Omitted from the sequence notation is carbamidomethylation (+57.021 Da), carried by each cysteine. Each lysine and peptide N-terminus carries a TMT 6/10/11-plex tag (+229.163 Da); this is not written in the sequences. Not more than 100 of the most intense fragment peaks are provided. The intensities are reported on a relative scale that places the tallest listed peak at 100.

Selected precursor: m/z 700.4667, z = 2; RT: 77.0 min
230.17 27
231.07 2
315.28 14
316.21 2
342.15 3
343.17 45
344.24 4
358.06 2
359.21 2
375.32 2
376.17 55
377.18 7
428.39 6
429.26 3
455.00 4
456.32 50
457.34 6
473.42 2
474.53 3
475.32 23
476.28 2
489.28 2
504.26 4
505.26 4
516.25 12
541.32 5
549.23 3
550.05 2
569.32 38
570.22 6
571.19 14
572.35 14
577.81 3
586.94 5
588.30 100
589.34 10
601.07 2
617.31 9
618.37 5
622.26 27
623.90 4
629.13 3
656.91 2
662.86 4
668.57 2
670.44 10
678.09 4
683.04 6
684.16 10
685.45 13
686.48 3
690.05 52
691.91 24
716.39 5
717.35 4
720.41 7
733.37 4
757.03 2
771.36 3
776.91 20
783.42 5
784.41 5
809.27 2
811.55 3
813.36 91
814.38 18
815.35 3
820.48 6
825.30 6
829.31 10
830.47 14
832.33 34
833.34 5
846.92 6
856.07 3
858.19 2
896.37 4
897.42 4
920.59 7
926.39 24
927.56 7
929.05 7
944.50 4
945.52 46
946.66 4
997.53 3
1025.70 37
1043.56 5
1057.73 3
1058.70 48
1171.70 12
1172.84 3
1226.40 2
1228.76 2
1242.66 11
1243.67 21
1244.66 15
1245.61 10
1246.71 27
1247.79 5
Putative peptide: IIDLVLQK 0.98
Molecular formula: C60[13C]8H120N12[15N]2O16
Precursor error: -2.0 ppm
Matched intensity: 20%
Cleavages seen: 7 of 7
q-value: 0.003
From protein: Importin-8 (IPO8, O15397)
Neutral mass: 1398.919 Da
Residues the ladder does not order: none
Peaks accounted for: {"y1+": 376.17, "b2+": 456.32, "b1+": 343.17, "a1+": 315.28, "b3+": 571.19, "y5+": 829.31, "b4+": 684.16, "y3+": 617.31, "y1+ M+1": 377.18, "a2+": 428.39, "b2+ M+1": 457.34, "y4+": 716.39, "b5+": 783.42, "y2+": 504.26, "y6+": 944.50, "y7+": 1057.73}

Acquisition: Origin (species): Homo sapiens. Sample conditions: material: cells (streptavidin-enriched proximity-labeled proteins); genotype: doxycycline-inducible AT1R-APEX overexpression; extract: biotin-streptavidin enrichment; method: TMT multiplexed labeling, Orbitrap. Digestion enzyme: trypsin. Fragmented by CID. The fragment scans are low resolution (about ±0.5 m/z).